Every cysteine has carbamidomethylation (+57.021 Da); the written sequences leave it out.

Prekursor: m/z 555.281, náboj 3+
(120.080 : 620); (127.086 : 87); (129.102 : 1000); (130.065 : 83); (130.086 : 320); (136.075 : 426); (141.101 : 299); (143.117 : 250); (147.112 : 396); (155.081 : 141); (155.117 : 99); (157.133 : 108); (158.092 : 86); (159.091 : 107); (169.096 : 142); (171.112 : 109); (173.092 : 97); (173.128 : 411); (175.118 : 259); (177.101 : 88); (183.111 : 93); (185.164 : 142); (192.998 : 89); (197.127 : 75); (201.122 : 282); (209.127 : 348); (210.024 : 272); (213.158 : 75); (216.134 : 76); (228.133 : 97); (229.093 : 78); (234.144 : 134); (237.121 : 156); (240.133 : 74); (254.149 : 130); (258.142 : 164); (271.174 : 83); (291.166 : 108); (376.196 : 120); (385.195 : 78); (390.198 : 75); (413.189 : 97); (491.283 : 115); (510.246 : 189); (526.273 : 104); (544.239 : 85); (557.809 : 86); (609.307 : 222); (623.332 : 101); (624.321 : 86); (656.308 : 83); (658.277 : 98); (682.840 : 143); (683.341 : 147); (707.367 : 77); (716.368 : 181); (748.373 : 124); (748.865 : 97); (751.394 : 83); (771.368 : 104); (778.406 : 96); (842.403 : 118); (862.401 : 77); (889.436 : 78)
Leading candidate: APGFAHLQALNYM[Oxidation]SK [near certain, 99%]
Cleavages seen: 7 of 14; Order taken from the database: A1-P2, G3-Q8, Y12-M13
Assignments: imm(F) = 120.080; y1-H2O = 129.102; y1-NH3 = 130.086; imm(Y) = 136.075; a2 = 141.101; y1 = 147.112; b2 = 169.096; y2-H2O = 216.134; y2 = 234.144; y7-NH3++ = 413.189; PGFAH internal = 510.246; y4 = 544.239; y5 = 658.277; y6-CH4SO = 707.367; y13-CH4SO++ = 716.368; y13++ = 748.373; y6 = 771.368; y7-CH4SO = 778.406; y7 = 842.403

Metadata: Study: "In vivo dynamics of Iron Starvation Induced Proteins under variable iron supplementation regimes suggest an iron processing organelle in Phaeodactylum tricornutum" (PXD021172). Sample origin: Phaeodactylum tricornutum. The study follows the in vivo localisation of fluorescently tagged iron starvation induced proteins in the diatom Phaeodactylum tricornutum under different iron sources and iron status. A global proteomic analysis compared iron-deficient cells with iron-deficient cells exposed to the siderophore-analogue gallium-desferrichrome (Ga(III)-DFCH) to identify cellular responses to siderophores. Sample details: material: cells. The enzyme used for digestion was trypsin. Instrument used: Q Exactive Plus.